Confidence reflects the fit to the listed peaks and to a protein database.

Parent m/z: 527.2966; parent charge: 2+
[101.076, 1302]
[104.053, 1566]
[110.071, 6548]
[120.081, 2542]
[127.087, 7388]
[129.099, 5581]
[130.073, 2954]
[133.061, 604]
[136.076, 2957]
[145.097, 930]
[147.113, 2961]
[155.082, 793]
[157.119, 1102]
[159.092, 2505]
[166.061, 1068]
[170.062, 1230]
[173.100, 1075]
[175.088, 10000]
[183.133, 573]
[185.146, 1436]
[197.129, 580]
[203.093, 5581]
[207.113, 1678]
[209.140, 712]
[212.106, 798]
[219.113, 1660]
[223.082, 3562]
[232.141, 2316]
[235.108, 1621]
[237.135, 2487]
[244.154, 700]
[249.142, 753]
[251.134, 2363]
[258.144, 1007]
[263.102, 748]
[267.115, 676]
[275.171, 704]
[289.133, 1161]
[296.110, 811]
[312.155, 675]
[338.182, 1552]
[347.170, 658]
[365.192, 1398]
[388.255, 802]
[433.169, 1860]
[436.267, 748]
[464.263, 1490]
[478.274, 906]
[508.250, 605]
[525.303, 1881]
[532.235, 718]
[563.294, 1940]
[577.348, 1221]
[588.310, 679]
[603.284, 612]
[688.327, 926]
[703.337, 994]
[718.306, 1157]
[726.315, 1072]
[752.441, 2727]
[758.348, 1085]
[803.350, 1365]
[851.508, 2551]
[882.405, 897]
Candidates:
#1 AMVNLHIQK (0.98)
Calculated mass: 1052.5801 Da
Error: -1.4 ppm
Intensity explained: 28%
Backbone bonds with an ion: 5 of 8
Taxon: Gallus gallus
Neutral mass: 1052.579 Da
Stretches of unproven order: A1-M2, N4-H6
Identified fragments: a(2) 175.09 | H immonium 110.07 | y(1) 147.11 | y(6) 752.44 | y(7) 851.51 | M immonium 104.05 | internal VNLH 464.26 | internal NLH 365.19 | y(2)-NH3 258.14 | internal NLHI 478.27 | y(3) 388.26 | y(2) 275.17

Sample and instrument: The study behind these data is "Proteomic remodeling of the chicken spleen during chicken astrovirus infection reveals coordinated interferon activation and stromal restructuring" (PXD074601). The sample under study is from Gallus gallus. Sample details: strain: specific-pathogen-free White Leghorn; material: spleen; time: 4 days post-infection. The digesting enzyme was trypsin. Run on Q Exactive.